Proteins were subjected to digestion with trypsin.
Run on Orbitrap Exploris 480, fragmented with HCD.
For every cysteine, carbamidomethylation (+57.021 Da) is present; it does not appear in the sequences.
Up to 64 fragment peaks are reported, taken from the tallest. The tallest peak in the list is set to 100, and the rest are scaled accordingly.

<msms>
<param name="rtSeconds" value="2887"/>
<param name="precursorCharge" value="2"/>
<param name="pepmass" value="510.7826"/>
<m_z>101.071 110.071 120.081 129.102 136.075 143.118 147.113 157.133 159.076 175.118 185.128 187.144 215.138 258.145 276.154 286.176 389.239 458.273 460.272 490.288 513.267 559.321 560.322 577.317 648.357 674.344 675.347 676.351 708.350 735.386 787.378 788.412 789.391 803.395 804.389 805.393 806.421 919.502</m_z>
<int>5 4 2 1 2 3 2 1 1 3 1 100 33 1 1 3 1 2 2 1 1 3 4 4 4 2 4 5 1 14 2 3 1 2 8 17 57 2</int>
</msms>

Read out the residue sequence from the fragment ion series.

The uncharged mass of the precursor at m/z 510.7826 (2+) is 1019.551 Da.

y ladder, starting at 19.018 for water plus a proton, read from the C-terminus:
y1 147.113: +128.095 = K
y2 276.154: +129.041 = E
y3 389.239: +113.085 = L/I
y4 490.288: +101.049 = T
y5 577.317: +87.029 = S
y6 648.357: +71.040 = A
y7 735.386: +87.029 = S
y8 806.421: +71.035 = A
y9 919.502: +113.081 = L/I
Last y ion to MH+: 101.06 = T

b ladder as read from the N-terminus, with a proton (1.007) as the base:
b2 215.138: +214.131 = possibly L/I + T (order not shown)
b3 286.176: +71.038 = A

So the match is TLASASTLEK, and its mass works out to 1019.550 Da. These steps cannot tell L from I.

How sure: 99%
Peak identities: {"129.102": "y1-H2O", "147.113": "y1", "157.133": "LA-CO internal", "159.076": "AS internal", "185.128": "LA internal", "187.144": "a2", "215.138": "b2", "258.145": "y2-H2O", "276.154": "y2", "286.176": "b3", "389.239": "y3", "490.288": "y4", "513.267": "b6-H2O", "577.317": "y5", "648.357": "y6", "735.386": "y7", "788.412": "y8-H2O", "789.391": "y8-NH3", "806.421": "y8", "919.502": "y9"}